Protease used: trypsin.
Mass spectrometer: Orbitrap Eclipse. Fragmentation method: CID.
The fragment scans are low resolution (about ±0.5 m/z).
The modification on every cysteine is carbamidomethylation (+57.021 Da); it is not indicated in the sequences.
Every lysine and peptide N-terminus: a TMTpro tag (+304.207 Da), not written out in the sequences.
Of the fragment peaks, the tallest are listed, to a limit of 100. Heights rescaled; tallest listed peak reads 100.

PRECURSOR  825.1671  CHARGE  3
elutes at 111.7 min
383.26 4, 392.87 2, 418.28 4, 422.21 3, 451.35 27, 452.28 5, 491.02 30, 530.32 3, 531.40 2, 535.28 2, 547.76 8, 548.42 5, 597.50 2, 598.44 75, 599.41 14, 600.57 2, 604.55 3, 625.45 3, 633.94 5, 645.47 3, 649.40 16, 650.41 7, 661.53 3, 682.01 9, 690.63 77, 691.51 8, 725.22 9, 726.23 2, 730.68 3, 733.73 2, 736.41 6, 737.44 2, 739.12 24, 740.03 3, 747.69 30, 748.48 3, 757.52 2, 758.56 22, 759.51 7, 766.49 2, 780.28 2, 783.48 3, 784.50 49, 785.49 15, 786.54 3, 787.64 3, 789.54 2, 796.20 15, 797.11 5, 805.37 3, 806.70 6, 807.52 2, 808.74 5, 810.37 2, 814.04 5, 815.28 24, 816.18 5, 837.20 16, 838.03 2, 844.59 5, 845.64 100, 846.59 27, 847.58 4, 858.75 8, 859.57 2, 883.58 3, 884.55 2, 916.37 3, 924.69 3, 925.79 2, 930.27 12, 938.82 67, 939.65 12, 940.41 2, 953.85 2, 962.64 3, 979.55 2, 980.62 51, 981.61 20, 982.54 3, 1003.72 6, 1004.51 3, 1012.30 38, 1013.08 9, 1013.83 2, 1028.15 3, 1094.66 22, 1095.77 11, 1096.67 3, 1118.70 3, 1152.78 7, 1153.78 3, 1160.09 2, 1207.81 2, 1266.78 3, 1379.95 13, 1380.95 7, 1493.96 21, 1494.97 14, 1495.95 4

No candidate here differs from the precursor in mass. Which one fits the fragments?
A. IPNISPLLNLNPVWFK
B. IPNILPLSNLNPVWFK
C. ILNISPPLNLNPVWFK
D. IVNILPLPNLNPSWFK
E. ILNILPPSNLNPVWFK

C fits best.

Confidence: very high
Fragment annotation:
b1 418.28
y1 451.35
y1 M+1 452.28
y5²⁺ 491.02
y2 598.44
y2 M+1 599.41
b9²⁺ 633.94
b3 645.47
y8²⁺ 661.53
b10²⁺ 690.63
b11²⁺ 747.69
b4 758.56
b4 M+1 759.51
y3 784.50
y3 M+1 785.49
b12²⁺ 796.20
y11²⁺ 815.28
b13²⁺ or b5 845.64
y4 883.58
y4 M+1 884.55
b6-H2O 924.69
b6-H2O M+1 925.79
b14²⁺ 938.82
y5-H2O 962.64
y5 980.62
y5 M+1 981.61
b15²⁺ 1012.30
y6 1094.66
y6 M+1 1095.77
b8 1152.78
b8 M+1 1153.78
y7 1207.81
b9 1266.78
b10 1379.95
b10 M+1 1380.95
b11 1493.96
b11 M+1 1494.97